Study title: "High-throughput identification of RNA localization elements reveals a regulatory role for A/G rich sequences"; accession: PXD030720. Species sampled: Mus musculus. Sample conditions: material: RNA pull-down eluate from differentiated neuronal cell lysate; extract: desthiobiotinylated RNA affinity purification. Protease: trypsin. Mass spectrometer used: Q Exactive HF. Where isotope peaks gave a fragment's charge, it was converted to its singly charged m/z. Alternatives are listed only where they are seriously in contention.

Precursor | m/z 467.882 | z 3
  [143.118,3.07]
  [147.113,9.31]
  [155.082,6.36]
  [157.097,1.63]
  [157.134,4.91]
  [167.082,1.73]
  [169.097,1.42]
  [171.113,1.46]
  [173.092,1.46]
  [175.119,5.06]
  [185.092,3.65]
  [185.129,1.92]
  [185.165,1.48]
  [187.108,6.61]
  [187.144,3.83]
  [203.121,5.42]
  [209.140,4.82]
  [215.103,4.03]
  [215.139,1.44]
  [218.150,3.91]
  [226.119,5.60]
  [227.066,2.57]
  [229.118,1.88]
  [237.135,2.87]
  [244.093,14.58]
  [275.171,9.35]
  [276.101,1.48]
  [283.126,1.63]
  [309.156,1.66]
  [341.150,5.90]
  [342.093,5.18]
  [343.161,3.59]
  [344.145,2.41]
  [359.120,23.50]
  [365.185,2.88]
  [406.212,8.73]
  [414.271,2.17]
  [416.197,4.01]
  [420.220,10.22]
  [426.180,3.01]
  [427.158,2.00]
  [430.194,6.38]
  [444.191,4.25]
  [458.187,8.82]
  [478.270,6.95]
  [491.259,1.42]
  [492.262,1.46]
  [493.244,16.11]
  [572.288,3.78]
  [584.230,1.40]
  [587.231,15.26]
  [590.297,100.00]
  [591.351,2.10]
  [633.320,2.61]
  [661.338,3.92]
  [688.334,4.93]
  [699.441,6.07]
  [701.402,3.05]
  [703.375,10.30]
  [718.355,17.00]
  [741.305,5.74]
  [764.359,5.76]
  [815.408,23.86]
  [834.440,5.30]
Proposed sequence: DQDVEPGAPSMGAK
Estimated probability: 0.99
Molecular formula: C57H92N16O23S | Share of listed intensity explained: 72% | Protein: Bifunctional glutamate/proline--tRNA ligase (Eprs1, Q8CGC7) | Neutral mass: 1400.624 Da
Ion assignments:
  147.113 y1
  155.082 internal-PG
  157.097 internal-PS-CO
  167.082 internal-PS-H2O
  169.097 internal-AP
  185.092 internal-PS
  187.108 internal-DV-CO
  215.103 internal-DV
  218.150 y2
  226.119 internal-PGA
  227.066 b2-NH3
  229.118 internal-VE
  244.093 b2
  275.171 y3
  276.101 internal-SMG
  342.093 b3-NH3
  343.161 internal-QDV
  344.145 internal-DVE
  359.120 b3
  406.212 y4
  430.194 a4
  444.191 internal-PSMGA
  458.187 b4
  493.244 y5
  572.288 y6-H2O
  587.231 b5
  590.297 y6
  661.338 y7
  718.355 y8
  741.305 b7
  815.408 y9